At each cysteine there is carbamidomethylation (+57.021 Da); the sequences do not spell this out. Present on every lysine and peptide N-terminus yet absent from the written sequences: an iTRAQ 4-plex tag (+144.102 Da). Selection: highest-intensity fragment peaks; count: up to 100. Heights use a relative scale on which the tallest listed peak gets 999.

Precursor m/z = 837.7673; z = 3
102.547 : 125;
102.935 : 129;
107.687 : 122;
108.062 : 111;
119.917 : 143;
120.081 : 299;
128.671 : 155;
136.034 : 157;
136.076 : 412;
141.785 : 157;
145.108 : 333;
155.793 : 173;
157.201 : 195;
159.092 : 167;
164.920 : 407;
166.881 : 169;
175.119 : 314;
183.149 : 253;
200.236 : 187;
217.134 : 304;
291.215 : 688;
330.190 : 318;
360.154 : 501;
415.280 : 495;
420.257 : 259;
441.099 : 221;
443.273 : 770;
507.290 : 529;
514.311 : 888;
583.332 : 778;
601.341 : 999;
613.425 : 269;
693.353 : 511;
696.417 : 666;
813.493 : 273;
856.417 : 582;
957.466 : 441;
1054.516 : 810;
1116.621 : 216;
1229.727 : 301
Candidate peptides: {"ANIASLVDGPFDLPTYGESEK": "secure, 99%"}
Modified residues: only the fixed ones; Chemical formula: C107[13C]6H175N25[15N]2O37; Precursor mass error: +0.7 ppm; Explained intensity: 71%; Backbone bonds with an ion: 12 of 20; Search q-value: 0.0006; Protein match: Dynein, axonemal, heavy chain 6 (Dnah6, E9Q0B6); Position in protein: 397-417; Protein's organism: Mus musculus; Measured neutral mass: 2510.280 Da
Assigned peaks: F immonium (120.081) | Y immonium (136.076) | intact tag (145.108) | y1 (291.215) | b2 (330.190) | int(PFD) (360.154) | a3 (415.280) | y2 (420.257) | b3 (443.273) | y3 (507.290) | b4 (514.311) | b5-H2O (583.332) | b5 (601.341) | y5 (693.353) | b6-H2O (696.417) | b7 (813.493) | y6 (856.417) | y7 (957.466) | y8 (1054.516)

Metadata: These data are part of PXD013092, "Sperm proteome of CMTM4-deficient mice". The biological material was derived from Mus musculus. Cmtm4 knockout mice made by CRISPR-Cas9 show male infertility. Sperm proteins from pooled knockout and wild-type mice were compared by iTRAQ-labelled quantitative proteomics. Sample conditions: material: sperm; itraq mix: Cmtm4 knockout and wild type. Proteolysis: trypsin. Acquisition instrument: Q Exactive.